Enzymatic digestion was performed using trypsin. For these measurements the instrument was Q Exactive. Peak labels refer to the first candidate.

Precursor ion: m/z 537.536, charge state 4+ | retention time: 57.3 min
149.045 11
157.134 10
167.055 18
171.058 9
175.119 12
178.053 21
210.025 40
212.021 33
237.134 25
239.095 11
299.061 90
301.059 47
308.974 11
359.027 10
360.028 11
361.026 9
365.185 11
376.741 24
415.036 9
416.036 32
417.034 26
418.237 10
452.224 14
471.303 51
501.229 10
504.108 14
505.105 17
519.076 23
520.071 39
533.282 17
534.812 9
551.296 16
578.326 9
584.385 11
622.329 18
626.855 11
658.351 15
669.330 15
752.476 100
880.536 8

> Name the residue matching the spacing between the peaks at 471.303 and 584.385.
The gap amounts to 113.082; the matching residue is leucine or isoleucine (L/I) at residue mass 113.084.

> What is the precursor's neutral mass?
2146.115 Da, obtained as 4 × (m/z − 1.00728).

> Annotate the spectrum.
752.476: y(7)
471.303: y(4)
237.134: b(2)
376.741: y(7)^2
622.329: b(6)
533.282: parent-NH3^4
551.296: b(5)
452.224: b(4)
175.119: y(1)
584.385: y(5)
626.855: y(12)^2
418.237: y(12)^3
501.229: PSSTQ internal
578.326: y(11)^2
534.812: y(10)^2
880.536: y(8)

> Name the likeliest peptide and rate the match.
VHQSVATDGPSSTQPALPKAR
Probability correct: 99%
Other contenders: none found

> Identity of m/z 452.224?
The ion b(4) gives the peak at m/z 452.224; it corresponds to the first 4 residues (VHQS), charge 1+.

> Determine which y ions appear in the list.
y1, y4, y5, y7, y8, y10, y11 and y12.